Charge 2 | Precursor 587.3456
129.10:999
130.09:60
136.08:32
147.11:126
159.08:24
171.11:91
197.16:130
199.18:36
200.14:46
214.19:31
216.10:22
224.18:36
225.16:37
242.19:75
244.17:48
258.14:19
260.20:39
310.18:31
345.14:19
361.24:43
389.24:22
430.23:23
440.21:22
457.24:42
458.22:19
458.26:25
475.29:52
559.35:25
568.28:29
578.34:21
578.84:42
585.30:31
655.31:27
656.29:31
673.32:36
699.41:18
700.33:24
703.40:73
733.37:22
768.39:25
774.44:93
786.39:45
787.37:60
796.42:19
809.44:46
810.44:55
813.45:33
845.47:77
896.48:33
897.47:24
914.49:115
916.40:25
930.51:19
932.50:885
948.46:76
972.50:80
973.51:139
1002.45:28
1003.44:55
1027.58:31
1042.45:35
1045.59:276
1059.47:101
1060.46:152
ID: KISAADLNTLK 99%
PTMs: none
Chemical formula: C51H92N14O17
Share of listed intensity explained: 66%
Cleavages seen: 9 of 10
Assigned peaks:
129.10:999 [y1-H2O]
130.09:60 [y1-NH3]
136.08:32 [none]
147.11:126 [y1]
159.08:24 [internal SA]
171.11:91 [none]
197.16:130 [none]
199.18:36 [none]
200.14:46 [none]
214.19:31 [a2]
216.10:22 [internal NT]
224.18:36 [b2-H2O]
225.16:37 [b2-NH3]
242.19:75 [b2]
244.17:48 [none]
258.14:19 [none]
260.20:39 [y2]
310.18:31 [none]
345.14:19 [internal SAAD]
361.24:43 [y3]
389.24:22 [none]
430.23:23 [none]
440.21:22 [none]
457.24:42 [none]
458.22:19 [none]
458.26:25 [y4-NH3]
475.29:52 [y4]
559.35:25 [none]
568.28:29 [none]
578.34:21 [prec-H2O++]
578.84:42 [prec-NH3++]
585.30:31 [none]
655.31:27 [none]
656.29:31 [none]
673.32:36 [none]
699.41:18 [b7]
700.33:24 [none]
703.40:73 [y6]
733.37:22 [none]
768.39:25 [none]
774.44:93 [y7]
786.39:45 [none]
787.37:60 [none]
796.42:19 [b8-NH3]
809.44:46 [none]
810.44:55 [none]
813.45:33 [b8]
845.47:77 [y8]
896.48:33 [b9-H2O]
897.47:24 [b9-NH3]
914.49:115 [b9]
916.40:25 [none]
930.51:19 [none]
932.50:885 [y9]
948.46:76 [none]
972.50:80 [none]
973.51:139 [none]
1002.45:28 [none]
1003.44:55 [none]
1027.58:31 [b10]
1042.45:35 [none]
1045.59:276 [y10]
1059.47:101 [none]
1060.46:152 [none]
Another precursor seems to contribute: AKYSYGILEK (2+), giving b2 200.14, y3 389.24, y5 559.35, y7 809.44, y8 972.50

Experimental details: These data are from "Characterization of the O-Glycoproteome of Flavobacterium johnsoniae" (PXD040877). Sample species: Flavobacterium johnsoniae UW101. Recorded for this sample: strain: UW101; extract: SDS-PAGE gel bands, trypsin digest. enzyme=trypsin. Acquisition instrument: Orbitrap Fusion Lumos.